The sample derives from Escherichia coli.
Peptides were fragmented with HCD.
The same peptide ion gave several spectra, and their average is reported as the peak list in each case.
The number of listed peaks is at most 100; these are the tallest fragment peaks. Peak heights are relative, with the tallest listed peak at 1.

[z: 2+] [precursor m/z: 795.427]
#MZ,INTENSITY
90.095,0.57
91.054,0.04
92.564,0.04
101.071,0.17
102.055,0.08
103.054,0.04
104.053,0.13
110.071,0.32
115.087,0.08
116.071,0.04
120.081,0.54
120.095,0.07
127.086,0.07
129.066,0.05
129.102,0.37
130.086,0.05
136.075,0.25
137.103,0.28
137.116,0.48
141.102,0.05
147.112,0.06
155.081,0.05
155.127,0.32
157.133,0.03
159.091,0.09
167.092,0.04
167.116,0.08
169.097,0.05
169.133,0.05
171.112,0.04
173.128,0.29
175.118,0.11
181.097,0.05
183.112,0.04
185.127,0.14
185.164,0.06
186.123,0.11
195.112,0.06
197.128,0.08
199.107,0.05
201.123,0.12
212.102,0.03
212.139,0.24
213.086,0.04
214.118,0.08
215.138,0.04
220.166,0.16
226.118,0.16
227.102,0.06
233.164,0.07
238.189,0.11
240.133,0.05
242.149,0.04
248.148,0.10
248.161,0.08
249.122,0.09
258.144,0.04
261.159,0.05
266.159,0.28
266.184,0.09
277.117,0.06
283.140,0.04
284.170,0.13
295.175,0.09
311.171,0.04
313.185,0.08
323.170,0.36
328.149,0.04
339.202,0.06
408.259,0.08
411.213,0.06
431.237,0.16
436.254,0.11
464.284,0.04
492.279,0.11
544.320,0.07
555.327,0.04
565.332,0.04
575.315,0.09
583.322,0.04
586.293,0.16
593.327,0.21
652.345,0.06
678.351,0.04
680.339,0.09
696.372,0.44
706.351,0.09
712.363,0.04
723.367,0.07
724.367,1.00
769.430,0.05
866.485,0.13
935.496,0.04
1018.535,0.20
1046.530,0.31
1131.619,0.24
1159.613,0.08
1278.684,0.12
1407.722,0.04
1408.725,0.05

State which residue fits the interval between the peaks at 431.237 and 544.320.
Here the gap is 113.083, a match for leucine or isoleucine (L/I) with its residue mass of 113.084.

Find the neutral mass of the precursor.
First m/z − 1.00728, then × 2: 1588.839 Da.

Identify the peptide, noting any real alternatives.
* R[+10.0083]VPETMPPQLFEK[+8.0142]: 99%

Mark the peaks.
101.071: imm(Q), 102.055: imm(E), 104.053: imm(M), 120.081: imm(F), 137.116: y1-H2O, 155.127: y1, 238.189: a2, 266.159: y2-H2O, 266.184: b2, 284.170: y2, 323.170: int(PPQ), 328.149: int(PET), 339.202: int(PQL), 411.213: b7^2, 431.237: y3, 436.254: int(PPQL), 464.284: a4, 492.279: b4, 544.320: y4, 565.332: a5, 575.315: b5-H2O, 583.322: int(PPQLF), 593.327: b5, 696.372: a6, 706.351: b6-H2O, 712.363: int(PPQLFE), 724.367: b6, 769.430: y6, 866.485: y7, 1018.535: a9, 1046.530: b9, 1131.619: a10, 1159.613: b10

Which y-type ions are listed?
y1, y2, y3, y4, y6 and y7.

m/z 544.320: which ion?
The peak at m/z 544.320 is assigned to y4, which represents the last 4 residues (LFEK), charge 1+.